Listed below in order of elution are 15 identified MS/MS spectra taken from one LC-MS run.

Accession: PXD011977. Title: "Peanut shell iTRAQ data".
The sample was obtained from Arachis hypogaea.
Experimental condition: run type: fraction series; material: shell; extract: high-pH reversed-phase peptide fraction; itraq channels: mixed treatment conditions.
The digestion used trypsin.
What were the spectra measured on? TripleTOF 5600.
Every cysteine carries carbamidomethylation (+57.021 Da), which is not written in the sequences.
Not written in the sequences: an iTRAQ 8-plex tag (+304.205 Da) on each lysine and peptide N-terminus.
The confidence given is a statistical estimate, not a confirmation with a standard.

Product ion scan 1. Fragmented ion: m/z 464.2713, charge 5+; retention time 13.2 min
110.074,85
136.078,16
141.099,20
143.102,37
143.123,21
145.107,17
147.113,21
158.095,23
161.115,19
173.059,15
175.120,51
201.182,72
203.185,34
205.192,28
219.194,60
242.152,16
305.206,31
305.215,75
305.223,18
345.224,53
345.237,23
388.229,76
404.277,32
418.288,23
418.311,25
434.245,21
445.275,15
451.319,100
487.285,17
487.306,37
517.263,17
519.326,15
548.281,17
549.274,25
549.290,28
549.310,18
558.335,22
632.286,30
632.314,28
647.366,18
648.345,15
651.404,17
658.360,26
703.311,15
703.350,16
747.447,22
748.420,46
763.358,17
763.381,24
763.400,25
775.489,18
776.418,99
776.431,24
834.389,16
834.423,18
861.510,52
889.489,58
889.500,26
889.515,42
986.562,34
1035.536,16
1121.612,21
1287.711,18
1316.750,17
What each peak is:
* 451.32 = y(1)
* 404.28 = b(1)
* 647.37 = b(3)
* 658.36 = b(10)^2
* 1287.71 = y(10)-17
* 110.07 = H immonium
* 305.22 = cleaved tag
Best hit: VDQLRPGTSGHTLTVK
Confidence in the match: very likely, 90%

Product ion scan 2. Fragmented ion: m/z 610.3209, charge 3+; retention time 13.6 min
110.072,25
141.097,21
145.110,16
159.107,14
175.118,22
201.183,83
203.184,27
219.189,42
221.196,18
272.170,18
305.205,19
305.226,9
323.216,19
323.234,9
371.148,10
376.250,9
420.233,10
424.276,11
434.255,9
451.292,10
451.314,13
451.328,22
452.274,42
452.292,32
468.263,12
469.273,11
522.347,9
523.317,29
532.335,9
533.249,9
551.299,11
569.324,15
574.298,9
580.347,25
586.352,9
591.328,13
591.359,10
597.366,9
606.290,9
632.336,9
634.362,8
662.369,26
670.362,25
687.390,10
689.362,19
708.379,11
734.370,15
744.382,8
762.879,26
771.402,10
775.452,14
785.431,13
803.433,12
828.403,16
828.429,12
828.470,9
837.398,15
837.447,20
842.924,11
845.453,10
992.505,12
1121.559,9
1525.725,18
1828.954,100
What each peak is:
* 175.12 = y(1)
* 272.17 = y(2)
* 586.35 = y(5)
* 687.39 = y(6)
* 845.45 = y(8)
* 1121.56 = y(10)
* 452.27 = b(1)
* 523.32 = b(2)
* 580.35 = b(3)
* 837.45 = b(5)
* 468.26 = y(4)-17
* 569.32 = y(5)-17
* 670.36 = y(6)-17
* 771.40 = y(7)-17
* 828.43 = y(8)-17
* 1828.95 = prec
Best hit: FAGQEFGTTTGRPR
Confidence in the match: near certain, 99%

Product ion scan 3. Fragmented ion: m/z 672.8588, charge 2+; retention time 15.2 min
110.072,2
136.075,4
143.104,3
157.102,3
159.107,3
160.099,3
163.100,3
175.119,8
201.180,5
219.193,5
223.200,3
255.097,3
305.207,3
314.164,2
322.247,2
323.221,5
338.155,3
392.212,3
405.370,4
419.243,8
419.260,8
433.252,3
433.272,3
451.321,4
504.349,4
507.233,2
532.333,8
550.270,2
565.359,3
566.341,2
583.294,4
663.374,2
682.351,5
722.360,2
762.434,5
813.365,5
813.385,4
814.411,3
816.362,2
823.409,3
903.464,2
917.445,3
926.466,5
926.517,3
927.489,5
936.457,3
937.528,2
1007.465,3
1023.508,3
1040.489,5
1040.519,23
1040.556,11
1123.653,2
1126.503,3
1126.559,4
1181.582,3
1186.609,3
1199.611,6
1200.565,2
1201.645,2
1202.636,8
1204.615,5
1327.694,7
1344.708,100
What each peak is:
* 175.12 = y(1)
* 583.29 = y(5)
* 682.35 = y(6)
* 813.39 = y(7)
* 926.47 = y(8)
* 419.26 = b(1)
* 532.33 = b(2)
* 663.37 = b(3)
* 762.43 = b(4)
* 504.35 = a(2)
* 1344.71 = prec
* 136.08 = Y immonium
Best hit: NIMVSSYAR
Confidence in the match: near certain, 99%

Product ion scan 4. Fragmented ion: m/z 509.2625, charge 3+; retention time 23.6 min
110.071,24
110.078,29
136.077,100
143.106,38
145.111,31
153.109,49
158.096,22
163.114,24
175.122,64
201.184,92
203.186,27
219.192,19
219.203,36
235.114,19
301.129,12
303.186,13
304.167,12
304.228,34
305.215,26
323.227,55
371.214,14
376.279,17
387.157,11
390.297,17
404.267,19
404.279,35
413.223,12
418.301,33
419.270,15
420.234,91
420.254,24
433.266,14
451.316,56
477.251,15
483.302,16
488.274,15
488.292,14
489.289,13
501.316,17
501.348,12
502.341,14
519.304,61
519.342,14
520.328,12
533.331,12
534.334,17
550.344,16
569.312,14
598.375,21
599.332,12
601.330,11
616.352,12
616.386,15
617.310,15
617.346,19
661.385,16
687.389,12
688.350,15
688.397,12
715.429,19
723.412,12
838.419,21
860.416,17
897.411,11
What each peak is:
* 175.12 = y(1)
* 304.17 = y(2)
* 488.27 = y(4)
* 617.31 = y(5)
* 688.35 = y(6)
* 860.42 = y(8)
* 404.28 = b(1)
* 519.30 = b(2)
* 723.41 = b(4)
* 838.42 = b(5)
* 376.28 = a(1)
Best hit: VDFGDAEALER
Confidence in the match: near certain, 99%

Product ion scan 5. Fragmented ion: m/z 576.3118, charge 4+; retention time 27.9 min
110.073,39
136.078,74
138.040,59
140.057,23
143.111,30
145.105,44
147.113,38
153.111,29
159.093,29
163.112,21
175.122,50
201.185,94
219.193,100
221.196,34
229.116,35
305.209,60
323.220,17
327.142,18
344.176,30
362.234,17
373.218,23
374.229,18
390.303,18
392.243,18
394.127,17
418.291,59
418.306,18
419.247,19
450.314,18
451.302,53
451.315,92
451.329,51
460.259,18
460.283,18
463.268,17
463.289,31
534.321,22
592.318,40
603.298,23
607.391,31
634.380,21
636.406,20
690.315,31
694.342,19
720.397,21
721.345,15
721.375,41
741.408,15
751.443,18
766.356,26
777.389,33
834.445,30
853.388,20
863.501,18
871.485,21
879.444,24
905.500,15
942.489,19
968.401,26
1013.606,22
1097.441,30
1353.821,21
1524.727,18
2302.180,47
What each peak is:
* 451.32 = y(1)
* 636.41 = y(3)
* 751.44 = y(4)
* 392.24 = b(1)
* 463.29 = b(2)
* 534.32 = b(3)
* 942.49 = b(7)
Best hit: SAASSSFIVVQGLDGQK
Confidence in the match: very likely, 90%

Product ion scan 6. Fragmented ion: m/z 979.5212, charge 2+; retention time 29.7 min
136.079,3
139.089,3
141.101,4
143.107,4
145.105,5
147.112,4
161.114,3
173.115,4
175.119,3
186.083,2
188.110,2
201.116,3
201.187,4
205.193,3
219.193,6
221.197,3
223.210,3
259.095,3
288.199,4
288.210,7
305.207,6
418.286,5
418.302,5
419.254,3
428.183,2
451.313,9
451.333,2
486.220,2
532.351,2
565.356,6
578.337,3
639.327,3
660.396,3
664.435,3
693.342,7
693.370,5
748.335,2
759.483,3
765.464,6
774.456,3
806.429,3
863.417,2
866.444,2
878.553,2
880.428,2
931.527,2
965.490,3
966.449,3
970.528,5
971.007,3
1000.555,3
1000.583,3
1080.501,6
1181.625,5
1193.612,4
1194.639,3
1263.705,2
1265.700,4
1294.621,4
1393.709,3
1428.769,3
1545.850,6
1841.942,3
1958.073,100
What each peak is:
* 451.31 = y(1)
* 565.36 = y(2)
* 664.44 = y(3)
* 765.46 = y(4)
* 878.55 = y(5)
* 1265.70 = y(8)
* 418.30 = b(1)
* 578.34 = b(2)
* 693.34 = b(3)
* 806.43 = b(4)
* 966.45 = b(5)
* 1080.50 = b(6)
* 1193.61 = b(7)
* 1294.62 = b(8)
* 1393.71 = b(9)
* 970.53 = prec-18^2
* 971.01 = prec-17^2
* 305.21 = cleaved tag
Best hit: LCDLCNITVNK
Confidence in the match: near certain, 99%

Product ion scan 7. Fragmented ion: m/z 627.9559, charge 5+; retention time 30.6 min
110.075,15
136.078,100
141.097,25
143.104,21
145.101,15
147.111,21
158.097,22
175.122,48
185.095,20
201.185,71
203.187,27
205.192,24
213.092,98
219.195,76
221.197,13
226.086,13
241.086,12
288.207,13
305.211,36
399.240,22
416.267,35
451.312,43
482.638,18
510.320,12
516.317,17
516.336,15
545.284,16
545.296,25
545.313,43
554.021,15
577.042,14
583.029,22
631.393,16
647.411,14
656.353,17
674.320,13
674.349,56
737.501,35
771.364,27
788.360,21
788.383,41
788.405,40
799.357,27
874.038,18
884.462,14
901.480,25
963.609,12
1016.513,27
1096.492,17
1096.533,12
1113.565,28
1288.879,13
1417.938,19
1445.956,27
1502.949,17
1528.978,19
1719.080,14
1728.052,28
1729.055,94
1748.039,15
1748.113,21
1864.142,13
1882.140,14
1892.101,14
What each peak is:
* 175.12 = y(1)
* 288.21 = y(2)
* 416.27 = y(3)
* 545.30 = y(4)
* 674.35 = y(5)
* 788.38 = y(6)
* 901.48 = y(7)
* 1016.51 = y(8)
* 1113.57 = y(9)
* 737.50 = b(1)
* 482.64 = b(4)^3
* 516.34 = b(5)^3
* 554.02 = b(6)^3
* 874.04 = b(7)^2
* 583.03 = b(7)^3
* 399.24 = y(3)-17
* 771.36 = y(6)-17
* 884.46 = y(7)-17
* 1096.53 = y(9)-17
* 1528.98 = b(5)-18
* 1729.06 = b(7)-18
* 1288.88 = a(3)
* 136.08 = Y immonium
* 305.21 = cleaved tag
Best hit: KKFETLSYLPDLNEEQLR
Confidence in the match: near certain, 99%

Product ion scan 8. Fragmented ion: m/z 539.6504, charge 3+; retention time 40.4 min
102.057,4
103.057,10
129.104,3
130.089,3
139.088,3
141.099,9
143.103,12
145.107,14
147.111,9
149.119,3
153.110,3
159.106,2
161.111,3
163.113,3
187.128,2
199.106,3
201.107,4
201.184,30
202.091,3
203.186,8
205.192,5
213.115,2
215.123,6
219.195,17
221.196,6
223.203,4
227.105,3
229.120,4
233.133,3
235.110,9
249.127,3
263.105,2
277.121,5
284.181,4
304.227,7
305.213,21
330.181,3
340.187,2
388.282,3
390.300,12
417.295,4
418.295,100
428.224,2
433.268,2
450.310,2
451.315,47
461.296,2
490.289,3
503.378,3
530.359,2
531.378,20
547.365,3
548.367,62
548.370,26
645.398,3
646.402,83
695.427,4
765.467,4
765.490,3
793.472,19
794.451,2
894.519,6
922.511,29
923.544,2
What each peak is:
* 451.32 = y(1)
* 548.37 = y(2)
* 695.43 = y(3)
* 418.30 = b(1)
* 531.38 = b(2)
* 646.40 = b(3)
* 793.47 = b(4)
* 922.51 = b(5)
* 530.36 = y(2)-18
* 390.30 = a(1)
* 503.38 = a(2)
* 894.52 = a(5)
* 305.21 = cleaved tag
Best hit: IIDFEFPK
Confidence in the match: near certain, 99%

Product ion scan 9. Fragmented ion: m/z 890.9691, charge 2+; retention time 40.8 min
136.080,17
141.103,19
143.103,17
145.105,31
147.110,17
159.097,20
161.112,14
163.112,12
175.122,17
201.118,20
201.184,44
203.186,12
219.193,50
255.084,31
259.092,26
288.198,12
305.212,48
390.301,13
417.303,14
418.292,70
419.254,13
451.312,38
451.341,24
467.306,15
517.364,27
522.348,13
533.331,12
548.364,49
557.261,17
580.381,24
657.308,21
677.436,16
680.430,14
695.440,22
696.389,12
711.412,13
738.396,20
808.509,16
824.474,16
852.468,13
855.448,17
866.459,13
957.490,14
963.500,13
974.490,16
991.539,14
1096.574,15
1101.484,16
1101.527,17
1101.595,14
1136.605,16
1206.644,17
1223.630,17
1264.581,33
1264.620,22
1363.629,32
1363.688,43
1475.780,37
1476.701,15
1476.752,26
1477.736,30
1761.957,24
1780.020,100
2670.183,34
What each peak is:
* 175.12 = y(1)
* 957.49 = y(9)
* 1101.53 = y(11)
* 1264.58 = y(12)
* 1363.69 = y(13)
* 418.29 = b(1)
* 517.36 = b(2)
* 680.43 = b(3)
* 824.47 = b(5)
* 390.30 = a(1)
* 305.21 = cleaved tag
Best hit: IVYGSGSISGFFSR
Confidence in the match: very likely, 90%

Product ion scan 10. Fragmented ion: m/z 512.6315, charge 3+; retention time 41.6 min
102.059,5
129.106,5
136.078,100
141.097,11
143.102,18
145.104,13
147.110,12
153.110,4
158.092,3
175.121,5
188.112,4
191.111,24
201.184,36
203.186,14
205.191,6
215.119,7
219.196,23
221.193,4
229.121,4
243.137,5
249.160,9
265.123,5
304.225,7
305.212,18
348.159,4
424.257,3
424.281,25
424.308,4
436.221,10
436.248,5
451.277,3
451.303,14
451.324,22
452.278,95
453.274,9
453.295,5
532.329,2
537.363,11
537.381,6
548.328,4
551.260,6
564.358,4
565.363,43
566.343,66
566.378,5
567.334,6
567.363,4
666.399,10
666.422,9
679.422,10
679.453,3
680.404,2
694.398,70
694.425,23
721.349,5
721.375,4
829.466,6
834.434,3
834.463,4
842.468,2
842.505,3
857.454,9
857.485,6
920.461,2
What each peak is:
* 451.32 = y(1)
* 566.34 = y(2)
* 679.42 = y(3)
* 842.51 = y(4)
* 452.28 = b(1)
* 565.36 = b(2)
* 694.40 = b(3)
* 857.49 = b(4)
* 548.33 = y(2)-18
* 424.28 = a(1)
* 537.36 = a(2)
* 666.42 = a(3)
* 136.08 = Y immonium
* 305.21 = cleaved tag
Best hit: FLEYLDK
Confidence in the match: near certain, 99%

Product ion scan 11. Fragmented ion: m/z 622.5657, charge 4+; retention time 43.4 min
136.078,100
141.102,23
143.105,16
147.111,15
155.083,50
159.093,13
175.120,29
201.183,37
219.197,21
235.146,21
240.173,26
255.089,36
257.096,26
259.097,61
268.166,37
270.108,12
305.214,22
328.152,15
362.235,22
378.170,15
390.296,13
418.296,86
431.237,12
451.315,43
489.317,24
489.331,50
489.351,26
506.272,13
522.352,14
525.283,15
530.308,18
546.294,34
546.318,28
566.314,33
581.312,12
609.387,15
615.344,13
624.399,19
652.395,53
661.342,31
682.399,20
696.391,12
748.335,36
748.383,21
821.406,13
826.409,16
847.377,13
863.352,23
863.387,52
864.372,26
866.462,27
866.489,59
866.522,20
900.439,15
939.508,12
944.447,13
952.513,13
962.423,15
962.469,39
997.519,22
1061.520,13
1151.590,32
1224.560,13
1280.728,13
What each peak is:
* 175.12 = y(1)
* 546.29 = y(5)
* 418.30 = b(1)
* 489.33 = b(2)
* 652.40 = b(3)
* 866.49 = b(5)
* 997.52 = b(6)
* 1151.59 = b(8)
* 944.45 = y(9)-17
* 390.30 = a(1)
* 624.40 = a(3)
* 268.17 = int PGI
* 136.08 = Y immonium
* 305.21 = cleaved tag
Best hit: IAYVDMPGIYVVNSDGSNLR
Confidence in the match: very likely, 90%

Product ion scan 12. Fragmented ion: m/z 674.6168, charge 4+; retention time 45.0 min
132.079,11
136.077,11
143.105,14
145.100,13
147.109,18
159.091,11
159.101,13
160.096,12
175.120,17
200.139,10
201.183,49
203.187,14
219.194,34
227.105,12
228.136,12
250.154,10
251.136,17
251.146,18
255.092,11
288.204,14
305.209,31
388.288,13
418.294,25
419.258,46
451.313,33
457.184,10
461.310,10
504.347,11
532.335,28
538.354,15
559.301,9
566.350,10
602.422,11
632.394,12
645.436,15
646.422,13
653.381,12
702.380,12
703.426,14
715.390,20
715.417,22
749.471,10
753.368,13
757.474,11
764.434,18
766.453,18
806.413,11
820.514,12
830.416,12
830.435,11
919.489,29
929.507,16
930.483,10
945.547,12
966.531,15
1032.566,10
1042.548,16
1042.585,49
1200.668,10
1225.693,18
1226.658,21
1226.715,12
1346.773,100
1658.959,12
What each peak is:
* 451.31 = y(1)
* 566.35 = y(2)
* 653.38 = y(3)
* 766.45 = y(4)
* 419.26 = b(1)
* 532.34 = b(2)
* 919.49 = b(6)
* 1658.96 = y(13)-17
* 504.35 = a(2)
Best hit: NIGNDTTGLGLNDILNLSDK
Confidence in the match: very likely, 90%

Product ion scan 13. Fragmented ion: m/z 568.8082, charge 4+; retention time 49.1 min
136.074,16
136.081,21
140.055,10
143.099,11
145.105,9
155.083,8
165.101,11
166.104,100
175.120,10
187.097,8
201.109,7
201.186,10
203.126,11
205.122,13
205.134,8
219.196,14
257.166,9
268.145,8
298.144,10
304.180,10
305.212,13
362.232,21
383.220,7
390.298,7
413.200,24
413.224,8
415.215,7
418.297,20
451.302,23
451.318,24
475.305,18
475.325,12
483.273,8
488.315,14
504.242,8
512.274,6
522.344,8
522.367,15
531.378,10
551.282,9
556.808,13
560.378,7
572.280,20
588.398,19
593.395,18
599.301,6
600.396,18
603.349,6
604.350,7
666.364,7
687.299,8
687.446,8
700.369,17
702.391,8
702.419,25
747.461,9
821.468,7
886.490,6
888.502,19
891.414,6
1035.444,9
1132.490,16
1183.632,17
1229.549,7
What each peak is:
* 175.12 = y(1)
* 572.28 = y(4)
* 687.30 = y(5)
* 891.41 = y(7)
* 1035.44 = y(9)
* 1132.49 = y(10)
* 1229.55 = y(11)
* 362.23 = b(1)
* 475.33 = b(2)
* 588.40 = b(3)
* 136.07 = Y immonium
* 305.21 = cleaved tag
Best hit: GLLVTAIAPPGSGFDFYSR
Confidence in the match: near certain, 99%

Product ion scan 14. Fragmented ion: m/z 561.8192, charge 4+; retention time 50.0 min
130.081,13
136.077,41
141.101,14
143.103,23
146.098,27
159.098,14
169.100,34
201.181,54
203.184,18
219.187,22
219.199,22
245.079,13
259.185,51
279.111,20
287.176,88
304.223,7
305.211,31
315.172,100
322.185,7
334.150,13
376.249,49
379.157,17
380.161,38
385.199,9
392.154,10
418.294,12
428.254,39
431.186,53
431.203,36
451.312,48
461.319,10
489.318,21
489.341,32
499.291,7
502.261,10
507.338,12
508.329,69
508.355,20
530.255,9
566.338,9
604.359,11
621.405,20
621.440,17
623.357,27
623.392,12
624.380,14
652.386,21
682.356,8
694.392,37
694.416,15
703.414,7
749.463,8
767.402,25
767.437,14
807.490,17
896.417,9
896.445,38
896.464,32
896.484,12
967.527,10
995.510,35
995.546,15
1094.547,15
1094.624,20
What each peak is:
* 451.31 = y(1)
* 508.33 = y(2)
* 376.25 = b(1)
* 489.34 = b(2)
* 652.39 = b(3)
* 767.44 = b(4)
* 896.46 = b(5)
* 995.55 = b(6)
* 1094.62 = b(7)
* 530.26 = int PAFDV
* 136.08 = Y immonium
* 305.21 = cleaved tag
Best hit: ALYDEVVPAFDVLGK
Confidence in the match: near certain, 99%

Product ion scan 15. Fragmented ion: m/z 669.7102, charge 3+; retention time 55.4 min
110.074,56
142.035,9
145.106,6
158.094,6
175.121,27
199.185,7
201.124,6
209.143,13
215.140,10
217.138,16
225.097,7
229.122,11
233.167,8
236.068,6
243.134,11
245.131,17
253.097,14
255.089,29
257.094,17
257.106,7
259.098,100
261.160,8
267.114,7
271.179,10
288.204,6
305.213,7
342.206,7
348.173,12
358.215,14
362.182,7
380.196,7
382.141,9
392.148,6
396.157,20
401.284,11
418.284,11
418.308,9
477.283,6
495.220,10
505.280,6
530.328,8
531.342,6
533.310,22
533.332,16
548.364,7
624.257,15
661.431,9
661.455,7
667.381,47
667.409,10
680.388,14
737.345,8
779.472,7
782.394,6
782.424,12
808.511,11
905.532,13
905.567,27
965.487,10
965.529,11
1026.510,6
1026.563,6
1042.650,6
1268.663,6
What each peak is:
* 175.12 = y(1)
* 288.20 = y(2)
* 401.28 = y(3)
* 548.36 = y(4)
* 661.43 = y(5)
* 808.51 = y(6)
* 905.57 = y(7)
* 533.33 = b(2)
* 680.39 = b(3)
* 779.47 = b(4)
* 965.53 = b(6)
* 158.09 = y(1)-17
* 271.18 = y(2)-17
* 358.22 = int PFL
* 505.28 = int PFLF
* 110.07 = H immonium
* 305.21 = cleaved tag
Best hit: IDFVADHPFLFLIR
Confidence in the match: near certain, 99%